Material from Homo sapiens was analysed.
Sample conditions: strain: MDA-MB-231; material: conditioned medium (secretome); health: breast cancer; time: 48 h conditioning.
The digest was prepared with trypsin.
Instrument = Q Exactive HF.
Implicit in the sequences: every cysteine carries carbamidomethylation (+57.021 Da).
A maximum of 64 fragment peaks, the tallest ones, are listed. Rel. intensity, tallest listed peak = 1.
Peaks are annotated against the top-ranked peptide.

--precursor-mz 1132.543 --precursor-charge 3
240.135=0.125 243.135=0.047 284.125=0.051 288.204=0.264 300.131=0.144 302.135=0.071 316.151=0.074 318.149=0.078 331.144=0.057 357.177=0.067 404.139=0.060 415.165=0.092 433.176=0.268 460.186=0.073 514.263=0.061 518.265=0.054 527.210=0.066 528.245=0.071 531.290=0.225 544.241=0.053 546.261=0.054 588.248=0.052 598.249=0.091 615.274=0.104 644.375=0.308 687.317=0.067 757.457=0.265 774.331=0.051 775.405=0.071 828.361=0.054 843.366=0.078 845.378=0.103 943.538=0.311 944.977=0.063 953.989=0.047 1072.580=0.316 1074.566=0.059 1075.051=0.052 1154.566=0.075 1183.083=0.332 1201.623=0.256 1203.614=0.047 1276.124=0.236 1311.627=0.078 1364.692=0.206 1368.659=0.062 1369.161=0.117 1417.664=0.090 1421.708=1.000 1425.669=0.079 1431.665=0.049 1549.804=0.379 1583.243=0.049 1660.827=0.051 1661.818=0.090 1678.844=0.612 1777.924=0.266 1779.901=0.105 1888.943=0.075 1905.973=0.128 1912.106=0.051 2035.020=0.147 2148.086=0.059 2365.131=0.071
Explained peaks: 288.204 (y2 +IR); 531.290 (y4 +NE); 644.375 (y5 +L); 757.457 (y6 +L); 943.538 (y7 +W); 1072.580 (y8 +E); 1201.623 (y9 +E); 1364.692 (y10 +Y); 1421.708 (y11 +G); 1549.804 (y12 +K); 775.405 (y12²⁺); 1678.844 (y13 +E); 1777.924 (y14 +V); 1905.973 (y15 +Q); 2035.020 (y16 +E); 2148.086 (y17 +L); 1074.566 (y17²⁺); 1154.566 (y18²⁺ +C); 2365.131 (y19 +G); 1183.083 (y19²⁺); 1276.124 (y20²⁺ +W); 1311.627 (y21²⁺ +A); 1368.659 (y22²⁺ +N); 1425.669 (y23²⁺ +N); 1583.243 (y26²⁺ +SDI); 318.149 (b3 +MVS); 433.176 (b4 +D); 546.261 (b5 +I); 845.378 (b8 +NNA); 514.263 (y4-NH3); 1660.827 (y13-H2O); 1661.818 (y13-NH3); 1888.943 (y15-NH3); 944.977 (y15-NH3²⁺); 415.165 (b4-H2O); 528.245 (b5-H2O); 828.361 (b8-NH3); 518.265 (a5); 243.135 (int(LE)); 284.125 (int(VSD-H2O)); 300.131 (int(NNA)); 302.135 (int(VSD)); 316.151 (int(SDI)); 331.144 (int(GCL)); 357.177 (int(EQV)); 404.139 (int(WGC)); 460.186 (int(GCLE)); 1369.161 (y22²⁺ M+1)
Suggested sequence: MVSDINNAWGCLEQVEKGYEEWLLNEIR
Posterior probability: 99%
Modified residues: only the fixed ones; Protein match: Alpha-actinin-1 (ACTN1, P12814); Protein positions: 360-387; Observed mass: 3394.607 Da; Residues whose order the peaks leave open: M1-V2, N25-E26, I27-R28